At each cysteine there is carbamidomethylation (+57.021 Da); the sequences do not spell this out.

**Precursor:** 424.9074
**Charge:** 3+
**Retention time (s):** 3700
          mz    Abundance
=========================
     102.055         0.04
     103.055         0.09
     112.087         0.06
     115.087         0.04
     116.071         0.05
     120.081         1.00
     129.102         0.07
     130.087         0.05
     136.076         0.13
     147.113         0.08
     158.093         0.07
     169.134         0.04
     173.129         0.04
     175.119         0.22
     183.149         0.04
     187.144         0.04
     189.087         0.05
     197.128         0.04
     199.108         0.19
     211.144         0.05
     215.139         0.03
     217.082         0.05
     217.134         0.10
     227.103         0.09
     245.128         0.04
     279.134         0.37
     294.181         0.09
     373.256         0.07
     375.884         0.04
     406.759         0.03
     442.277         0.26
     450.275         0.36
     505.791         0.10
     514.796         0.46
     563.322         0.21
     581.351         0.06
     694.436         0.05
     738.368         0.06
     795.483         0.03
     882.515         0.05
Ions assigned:
| m/z | ion |
|---|---|
| 120.08 | F immonium |
| 514.80 | y(9)++ |
| 450.28 | y(8)++ |
| 442.28 | y(4)+ |
| 175.12 | y(1)+ |
| 563.32 | y(10)++ |
| 199.11 | internal PE-CO |
| 217.13 | a(2)+ |
| 505.79 | y(9)-H2O++ |
| 227.10 | internal PE |
| 158.09 | y(1)-NH3+ |
| 112.09 | R-NH3 immonium |
| 581.35 | y(5)-NH3+ |
| 694.44 | y(6)-NH3+ |
| 217.08 | internal ES |
| 882.52 | y(8)-NH3+ |
| 189.09 | internal ST |
| 211.14 | internal PL |
| 375.88 | y(10)+++ |
| 245.13 | b(2)+ |
| 183.15 | internal PL-CO |
| 102.06 | E immonium |
| 187.14 | internal TL-CO |
| 197.13 | internal TL-H2O |
| 795.48 | y(7)-NH3+ |
| 406.76 | y(7)++ |
| 215.14 | internal TL |
ID: FPESTLRPLGR
P(correct): 0.99
Alternatives: -
Modifications: none
Molecular formula: C57H93N17O16
Precursor mass error: +1.4 ppm
Matched intensity: 76%
Bonds covered: 6 of 10
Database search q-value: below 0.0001

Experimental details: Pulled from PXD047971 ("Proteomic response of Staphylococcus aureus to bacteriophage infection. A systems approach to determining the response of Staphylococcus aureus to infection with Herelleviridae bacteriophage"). The origin of the sample is Staphylococcus aureus. Cells were lysed with lysostaphin and deoxycholate, reduced with TCEP, alkylated with chloroacetamide, precipitated with chloroform-methanol, digested with trypsin and desalted on C18. Analysis was by nanoLC reversed-phase C18 on a Q Exactive HF-X with nano-ESI. Sample details: strain: SA191REV (sequence type 239); material: cells; medium: LB. Digestion: trypsin.